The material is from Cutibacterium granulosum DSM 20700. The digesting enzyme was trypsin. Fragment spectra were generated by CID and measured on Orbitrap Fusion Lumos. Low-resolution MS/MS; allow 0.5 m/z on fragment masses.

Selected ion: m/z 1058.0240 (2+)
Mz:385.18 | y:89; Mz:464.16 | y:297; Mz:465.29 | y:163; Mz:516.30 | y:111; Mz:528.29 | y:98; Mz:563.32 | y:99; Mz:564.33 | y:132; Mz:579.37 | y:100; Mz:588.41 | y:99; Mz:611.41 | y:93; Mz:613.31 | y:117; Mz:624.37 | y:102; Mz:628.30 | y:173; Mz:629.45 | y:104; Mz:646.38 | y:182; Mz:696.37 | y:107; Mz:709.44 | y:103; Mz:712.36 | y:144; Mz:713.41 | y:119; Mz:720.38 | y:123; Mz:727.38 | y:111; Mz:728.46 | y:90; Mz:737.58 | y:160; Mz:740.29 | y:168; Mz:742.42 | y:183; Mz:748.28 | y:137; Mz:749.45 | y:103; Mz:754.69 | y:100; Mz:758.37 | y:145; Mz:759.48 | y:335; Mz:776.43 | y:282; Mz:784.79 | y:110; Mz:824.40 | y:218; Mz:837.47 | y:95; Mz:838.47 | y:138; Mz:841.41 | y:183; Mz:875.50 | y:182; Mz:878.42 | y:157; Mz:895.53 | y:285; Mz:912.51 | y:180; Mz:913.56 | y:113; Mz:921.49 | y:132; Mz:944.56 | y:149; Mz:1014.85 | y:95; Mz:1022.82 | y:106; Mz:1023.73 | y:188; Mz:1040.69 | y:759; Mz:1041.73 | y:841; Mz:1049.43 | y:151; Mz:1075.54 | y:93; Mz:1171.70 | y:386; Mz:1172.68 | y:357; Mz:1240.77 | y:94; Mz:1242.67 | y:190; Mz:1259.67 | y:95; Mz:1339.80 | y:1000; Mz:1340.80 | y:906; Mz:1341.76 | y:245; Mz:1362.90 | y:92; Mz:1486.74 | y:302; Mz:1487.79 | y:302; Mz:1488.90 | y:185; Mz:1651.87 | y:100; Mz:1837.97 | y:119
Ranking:
* LSTDVLM[+15.9949]PAPAQGALAVEC[+57.0215]R, 0.90
Calculated mass: 2114.0500 Da | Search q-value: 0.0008 | From protein: Porphobilinogen deaminase (hemC, U1FB91) | Residues: 192-211 | Species: Cutibacterium granulosum | Observed mass: 2114.033 Da | Stretches of unproven order: L1-V5, A11-Q12, G13-A16, E18-R20
Peak identities: 464.16 = y3, 563.32 = y4, 875.50 = y8, 1171.70 = y11, 1242.67 = y12, 1339.80 = y13, 1486.74 = y14, 516.30 = b5, 776.43 = b7, 944.56 = b9, 1041.73 = b10, 1240.77 = b12, 1651.87 = b17, 611.41 = b6-H2O, 758.37 = b7-H2O, 1172.68 = y11 isotope, 1340.80 = y13 isotope, 1487.79 = y14 isotope